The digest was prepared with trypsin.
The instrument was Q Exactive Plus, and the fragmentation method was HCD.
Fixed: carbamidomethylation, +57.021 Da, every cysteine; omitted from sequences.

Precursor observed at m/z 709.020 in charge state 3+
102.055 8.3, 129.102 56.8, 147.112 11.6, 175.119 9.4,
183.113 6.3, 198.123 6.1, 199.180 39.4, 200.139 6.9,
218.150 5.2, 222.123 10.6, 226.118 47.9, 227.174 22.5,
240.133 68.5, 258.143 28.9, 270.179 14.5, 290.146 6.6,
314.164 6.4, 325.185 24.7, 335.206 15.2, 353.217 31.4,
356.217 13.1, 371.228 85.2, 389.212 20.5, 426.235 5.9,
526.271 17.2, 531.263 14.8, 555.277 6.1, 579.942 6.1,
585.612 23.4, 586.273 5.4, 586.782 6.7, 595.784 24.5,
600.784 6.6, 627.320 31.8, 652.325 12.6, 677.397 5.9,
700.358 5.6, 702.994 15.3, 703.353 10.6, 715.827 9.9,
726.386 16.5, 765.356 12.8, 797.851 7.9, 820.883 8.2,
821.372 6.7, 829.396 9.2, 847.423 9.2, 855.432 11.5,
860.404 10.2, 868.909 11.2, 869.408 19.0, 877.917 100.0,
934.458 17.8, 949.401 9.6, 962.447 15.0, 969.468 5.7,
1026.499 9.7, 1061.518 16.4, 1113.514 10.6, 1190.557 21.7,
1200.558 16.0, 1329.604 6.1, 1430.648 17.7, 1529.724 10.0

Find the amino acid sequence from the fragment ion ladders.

With a charge of 3+, the precursor at m/z 709.020 amounts to 2124.038 Da as a neutral molecule.

Here is the y series, read from the C-terminus and starting from water plus a proton (19.018):
y1 147.112: +128.094 = K
y2 218.150: +71.038 = A
y4 389.212: +171.062 = a mass that would fit G + N
y5 526.271: +137.059 = H
y6 627.320: +101.049 = T
y7 726.386: +99.066 = V
y8 855.432: +129.046 = E
y9 969.468: +114.036 = N
y10 1026.499: +57.031 = G
y11 1113.514: +87.015 = S
y12 1200.558: +87.044 = S
y13 1329.604: +129.046 = E
y14 1430.648: +101.044 = T
y15 1529.724: +99.076 = V
Beyond the last y ion, up to the whole peptide (MH+): 595.32 = a gap (residues unknown)

b series (read from the N-terminus; start 1.007, a proton):
b2 258.143: +257.136 = a mass that would fit A + W, or E + K, or R + T
b3 371.228: +113.085 = L/I

Across the two ladders, b 371.228 to the complement of y 1529.724: 225.10 = a mass that would fit P + Q

Together the steps give [257.136 Da]L[225.10 Da]VTESSGNEVTH[171.062 Da]AK, with each open stretch written as its mass. L stands for leucine or isoleucine, which have the same mass.

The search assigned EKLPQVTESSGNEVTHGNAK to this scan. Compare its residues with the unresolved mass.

EK weighs 257.138, for the gap of 257.136.
PQ weighs 225.111, for the gap of 225.10.
GN weighs 171.064, for the gap of 171.062.
Calculated mass 2124.045 Da; observed 2124.038 Da.

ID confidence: 99%
Ion assignments: 102.06 = a1; 129.10 = y1-H2O; 147.11 = y1; 198.12 = internal PQ-CO; 200.14 = y2-H2O; 218.15 = y2; 226.12 = internal PQ; 240.13 = b2-H2O; 258.14 = b2; 314.16 = y6++; 325.19 = internal PQV; 353.22 = b3-H2O; 371.23 = b3; 389.21 = y4; 426.24 = internal PQVT; 526.27 = y5; 555.28 = internal PQVTE; 585.61 = y17+++; 600.78 = y12++; 627.32 = y6; 677.40 = b6-H2O; 703.35 = parent-NH3+++; 715.83 = y14++; 726.39 = y7; 765.36 = y15++; 820.88 = y16-NH3++; 829.40 = y16++; 855.43 = y8; 860.40 = b16-NH3++; 868.91 = y17-H2O++; 869.41 = y17-NH3++; 877.92 = y17++; 934.46 = y18++; 969.47 = y9; 1026.50 = y10; 1113.51 = y11; 1200.56 = y12; 1329.60 = y13; 1430.65 = y14; 1529.72 = y15